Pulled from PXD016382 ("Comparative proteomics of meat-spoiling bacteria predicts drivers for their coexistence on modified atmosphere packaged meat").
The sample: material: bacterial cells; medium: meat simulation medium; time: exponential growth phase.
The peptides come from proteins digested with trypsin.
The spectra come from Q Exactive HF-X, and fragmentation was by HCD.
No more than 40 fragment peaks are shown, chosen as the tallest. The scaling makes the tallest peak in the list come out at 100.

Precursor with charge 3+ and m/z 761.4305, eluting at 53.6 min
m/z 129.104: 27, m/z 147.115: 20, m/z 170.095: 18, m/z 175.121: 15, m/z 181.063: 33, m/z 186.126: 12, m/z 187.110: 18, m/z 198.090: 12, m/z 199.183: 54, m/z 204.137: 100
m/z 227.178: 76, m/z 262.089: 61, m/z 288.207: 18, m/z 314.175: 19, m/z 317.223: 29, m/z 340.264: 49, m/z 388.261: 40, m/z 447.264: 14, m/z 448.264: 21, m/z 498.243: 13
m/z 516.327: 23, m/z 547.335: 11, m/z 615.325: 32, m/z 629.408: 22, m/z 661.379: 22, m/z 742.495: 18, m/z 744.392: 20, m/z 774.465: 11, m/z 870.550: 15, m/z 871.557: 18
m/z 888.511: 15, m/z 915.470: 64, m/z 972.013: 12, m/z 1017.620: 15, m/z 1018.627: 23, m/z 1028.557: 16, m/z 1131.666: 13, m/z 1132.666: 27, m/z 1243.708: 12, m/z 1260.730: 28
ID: ILLLPKDENDDKNIIMEIR
Match confidence: fairly confident, 90%
Modifications: none; Chemical formula: C100H172N26O32S; Calculated mass: 2281.2352 Da; Intensity explained: 40%; Backbone bonds with an ion: 8 of 18; Neutral mass: 2281.270 Da; Residues whose order the peaks leave open: P5-K12, I15-E17
Explained peaks: 175.121 [y1], 199.183 [a2], 227.178 [b2], 288.207 [y2], 340.264 [b3], 388.261 [b7-18^2], 615.325 [y10-17^2], 661.379 [y5], 774.465 [y6], 888.511 [y7], 915.470 [y15^2], 972.013 [y16^2], 1028.557 [y17^2]
Apparently also in the isolation window: NM[Oxidation]QNFQLLQAIGK (2+, m/z 760.91): 147.115 [y1], 204.137 [y2], 262.089 [b2], 317.223 [y3], 629.408 [y6], 742.495 [y7], 870.550 [y8], 1017.620 [y9], 1131.666 [y10]